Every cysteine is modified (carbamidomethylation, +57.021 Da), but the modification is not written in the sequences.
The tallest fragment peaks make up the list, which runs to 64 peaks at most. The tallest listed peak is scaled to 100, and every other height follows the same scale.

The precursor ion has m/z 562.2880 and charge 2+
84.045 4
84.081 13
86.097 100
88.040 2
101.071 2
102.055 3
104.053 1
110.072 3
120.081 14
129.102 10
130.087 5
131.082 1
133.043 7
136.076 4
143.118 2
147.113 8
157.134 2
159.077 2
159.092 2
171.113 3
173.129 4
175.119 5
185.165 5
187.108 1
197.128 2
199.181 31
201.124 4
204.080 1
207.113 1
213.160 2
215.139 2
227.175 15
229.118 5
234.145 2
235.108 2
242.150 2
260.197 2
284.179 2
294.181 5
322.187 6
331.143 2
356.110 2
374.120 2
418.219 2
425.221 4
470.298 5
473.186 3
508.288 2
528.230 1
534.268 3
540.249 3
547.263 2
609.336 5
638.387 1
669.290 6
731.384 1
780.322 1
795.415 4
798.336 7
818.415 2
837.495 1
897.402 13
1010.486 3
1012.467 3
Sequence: ILVEEDMFK (0.99)
Molecular formula: C51H82N10O16S; Monoisotopic mass: 1122.5631 Da; Error: -1.5 ppm; Matched intensity: 74%; Protein match: Galectin (lgals3a, A0A8C4IQQ3); Residues: 333-341; Protein's organism: Dicentrarchus labrax; Order not shown by the fragments: none
Marked peaks: 147.11 is y1, 294.18 is y2, 425.22 is y3, 540.25 is y4, 669.29 is y5, 798.34 is y6, 897.40 is y7, 1010.49 is y8, 227.18 is b2, 129.10 is y1-H2O, 130.09 is y1-NH3, 780.32 is y6-H2O, 199.18 is a2, 185.17 is LV-CO internal, 201.12 is VE-CO internal, 213.16 is LV internal, 229.12 is VE internal, 356.11 is EED-H2O internal, 374.12 is EED internal, 473.19 is VEED internal, 84.05 is Imm-E-H2O, 84.08 is Imm-K-NH3, 86.10 is Imm-L/I, 88.04 is Imm-D, 102.06 is Imm-E, 104.05 is Imm-M, 120.08 is Imm-F

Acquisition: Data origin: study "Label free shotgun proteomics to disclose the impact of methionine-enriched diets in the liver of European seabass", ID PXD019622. Taxonomy: Dicentrarchus labrax. Sample details: material: liver; time: 85 days of feeding. Proteins were cut into peptides with trypsin. Tandem mass spectra were obtained on Q Exactive.